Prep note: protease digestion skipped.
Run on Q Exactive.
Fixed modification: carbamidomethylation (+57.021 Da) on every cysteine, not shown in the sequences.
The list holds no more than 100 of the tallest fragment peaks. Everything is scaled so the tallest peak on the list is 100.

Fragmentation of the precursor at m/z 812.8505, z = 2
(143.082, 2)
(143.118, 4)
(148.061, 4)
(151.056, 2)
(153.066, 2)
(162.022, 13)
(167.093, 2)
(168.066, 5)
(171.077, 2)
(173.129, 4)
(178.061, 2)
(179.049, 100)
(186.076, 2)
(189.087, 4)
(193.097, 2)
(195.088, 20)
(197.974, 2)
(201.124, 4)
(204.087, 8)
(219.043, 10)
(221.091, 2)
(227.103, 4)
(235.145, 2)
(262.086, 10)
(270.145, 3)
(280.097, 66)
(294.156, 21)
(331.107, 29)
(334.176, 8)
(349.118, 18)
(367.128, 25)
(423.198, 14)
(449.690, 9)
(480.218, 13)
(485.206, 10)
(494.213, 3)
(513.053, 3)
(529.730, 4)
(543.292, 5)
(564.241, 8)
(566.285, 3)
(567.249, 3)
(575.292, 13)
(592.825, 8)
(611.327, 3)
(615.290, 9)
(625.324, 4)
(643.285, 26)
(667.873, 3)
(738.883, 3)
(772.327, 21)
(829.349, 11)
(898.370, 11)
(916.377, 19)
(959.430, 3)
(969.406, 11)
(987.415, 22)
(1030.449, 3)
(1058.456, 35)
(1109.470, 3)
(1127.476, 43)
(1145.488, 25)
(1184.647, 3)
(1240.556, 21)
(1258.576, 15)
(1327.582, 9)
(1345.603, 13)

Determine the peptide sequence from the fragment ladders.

The precursor at m/z 812.8505 with charge 2+ has a neutral mass of 1623.686 Da.

For the y series, read from the C-terminus and start from water plus a proton (19.018):
y1 179.049: +160.031 = C(+57.02)
y2 280.097: +101.048 = T
y3 367.128: +87.031 = S
y5 567.249: +200.121 = a gap that fits L/I + S, or T + V (order open)
Mass difference, last y ion to MH+: 1057.44 = a gap, not read here

Series: b; read from: N-terminus; start: a proton (1.007):
b2 195.088: +194.081 = a gap that fits G + H (order open)
b3 294.156: +99.068 = V
b4 423.198: +129.042 = E
b5 480.218: +57.020 = G
b6 643.285: +163.067 = Y
b7 772.327: +129.042 = E
b8 829.349: +57.022 = G
b9 916.377: +87.028 = S
b10 987.415: +71.038 = A
b11 1058.456: +71.041 = A
b12 1145.488: +87.032 = S
b13 1258.576: +113.088 = L/I
b14 1345.603: +87.027 = S
Going from the last b ion to the whole peptide (MH+ minus water): 261.08 = a gap that fits C(+57.02) + T, or M(+15.99) + N (order open)

Combined: [gap 194.081]VEGYEGSAASLSTC. These steps give only the mass of each gap. L is written for L/I.

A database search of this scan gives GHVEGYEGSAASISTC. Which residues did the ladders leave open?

GH weighs 194.080, for the gap of 194.081.
Total: 1623.684 Da calculated, 1623.686 Da from the precursor.

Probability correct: 99%
Peak assignments: 179.049 y1, 280.097 y2, 1127.476 b12-H2O, 1058.456 b11, 643.285 b6, 367.128 y3, 1145.488 b12, 987.415 b10, 772.327 b7, 1240.556 b13-H2O, 294.156 b3, 195.088 b2, 916.377 b9, 349.118 y3-H2O, 1258.576 b13, 423.198 b4, 480.218 b5, 1345.603 b14, 969.406 b10-H2O, 898.370 b9-H2O, 829.349 b8, 262.086 y2-H2O, 485.206 b10-H2O^2+, 1327.582 b14-H2O, 615.290 a6, 449.690 b9-H2O^2+, 564.241 b12-H2O^2+, 173.129 SI-CO internal, 529.730 b11^2+, 189.087 ST internal, 201.124 SI internal, 567.249 y5, 494.213 b10^2+, 221.091 GY internal, 171.077 ST-H2O internal, 167.093 a2, 193.097 GY-CO internal, 143.082 AA internal